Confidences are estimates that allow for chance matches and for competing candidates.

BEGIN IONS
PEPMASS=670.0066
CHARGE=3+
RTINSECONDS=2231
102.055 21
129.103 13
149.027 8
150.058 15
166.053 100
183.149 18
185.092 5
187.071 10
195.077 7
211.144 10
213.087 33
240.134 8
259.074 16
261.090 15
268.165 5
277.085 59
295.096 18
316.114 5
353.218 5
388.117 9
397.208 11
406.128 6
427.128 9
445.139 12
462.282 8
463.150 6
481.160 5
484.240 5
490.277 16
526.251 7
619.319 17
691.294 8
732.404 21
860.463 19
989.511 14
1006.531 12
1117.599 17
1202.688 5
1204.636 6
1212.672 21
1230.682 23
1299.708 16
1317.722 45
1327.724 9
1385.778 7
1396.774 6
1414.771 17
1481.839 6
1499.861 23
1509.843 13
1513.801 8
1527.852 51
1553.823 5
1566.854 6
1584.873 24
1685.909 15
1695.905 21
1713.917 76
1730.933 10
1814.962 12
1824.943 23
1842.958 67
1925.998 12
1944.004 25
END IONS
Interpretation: (-17.03)-QKLHELQEKLSPLGEEM(+15.99)
Confidence: 99%
Modifications: cyclisation to pyroglutamate on the N-terminus and oxidation on M17; Molecular formula: C87H142N22O30S; Error: -0.2 ppm; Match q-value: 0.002; Source protein: Apolipoprotein A-I (APOA1, P02647); Residues: 156-172; Species: Homo sapiens; Measured neutral mass: 2006.998 Da; Order taken from the database: Q1-K2
Peak annotations:
102.055,imm. E
166.053,y1
183.149,internal-PL-28
185.092,internal-SP
187.071,internal-GE
211.144,internal-PL
240.134,b2
268.165,internal-PLG
277.085,y2-18
295.096,y2
316.114,internal-GEE
353.218,b3
397.208,internal-PLGE
406.128,y3-18
462.282,a4
463.150,y4-18
481.160,y4
490.277,b4
526.251,internal-PLGEE
619.319,b5
691.294,y6
732.404,b6
860.463,b7
989.511,b8
1117.599,b9
1202.688,a10
1212.672,b10-18
1230.682,b10
1299.708,b11-18
1317.722,b11
1414.771,b12
1499.861,a13
1509.843,b13-18
1527.852,b13
1566.854,b14-18
1584.873,b14
1695.905,b15-18
1713.917,b15
1814.962,a16
1824.943,b16-18
1842.958,b16

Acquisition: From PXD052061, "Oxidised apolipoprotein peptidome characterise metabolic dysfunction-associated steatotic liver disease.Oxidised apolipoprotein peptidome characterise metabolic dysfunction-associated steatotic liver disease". The material is from Homo sapiens. Conditions of this sample: material: serum. Undigested sample; no protease applied. Instrument used: Q Exactive.